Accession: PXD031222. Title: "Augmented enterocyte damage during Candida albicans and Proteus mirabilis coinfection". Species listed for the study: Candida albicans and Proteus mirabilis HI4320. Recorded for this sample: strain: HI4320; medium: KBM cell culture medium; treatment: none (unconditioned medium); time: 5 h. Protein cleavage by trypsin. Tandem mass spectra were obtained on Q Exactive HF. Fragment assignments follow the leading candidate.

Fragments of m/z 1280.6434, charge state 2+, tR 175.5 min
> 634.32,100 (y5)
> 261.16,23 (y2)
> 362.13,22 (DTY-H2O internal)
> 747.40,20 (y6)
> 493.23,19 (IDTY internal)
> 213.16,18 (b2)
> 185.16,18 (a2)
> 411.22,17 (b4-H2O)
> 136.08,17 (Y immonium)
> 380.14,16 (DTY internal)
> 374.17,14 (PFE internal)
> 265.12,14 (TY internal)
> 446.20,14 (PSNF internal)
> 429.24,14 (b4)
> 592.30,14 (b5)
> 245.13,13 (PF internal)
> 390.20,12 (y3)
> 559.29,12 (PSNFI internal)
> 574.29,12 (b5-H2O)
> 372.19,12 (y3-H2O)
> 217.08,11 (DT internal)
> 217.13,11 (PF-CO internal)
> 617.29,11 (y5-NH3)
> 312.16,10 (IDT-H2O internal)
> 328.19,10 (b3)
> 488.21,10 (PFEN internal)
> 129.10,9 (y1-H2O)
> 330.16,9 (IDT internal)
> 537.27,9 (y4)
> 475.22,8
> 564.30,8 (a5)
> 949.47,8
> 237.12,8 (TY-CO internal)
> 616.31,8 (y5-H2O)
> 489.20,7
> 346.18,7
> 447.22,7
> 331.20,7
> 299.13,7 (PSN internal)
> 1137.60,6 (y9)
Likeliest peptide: VIDTYIC[+57.0215]PSNFIYNLLPFENK
ID confidence: high, 99%
Molecular formula: C120H178N26O34S
Precursor mass error: +0.1 ppm
Protein: Glycosyl transferase (PMI3191, B4F147)
Position in protein: 169-189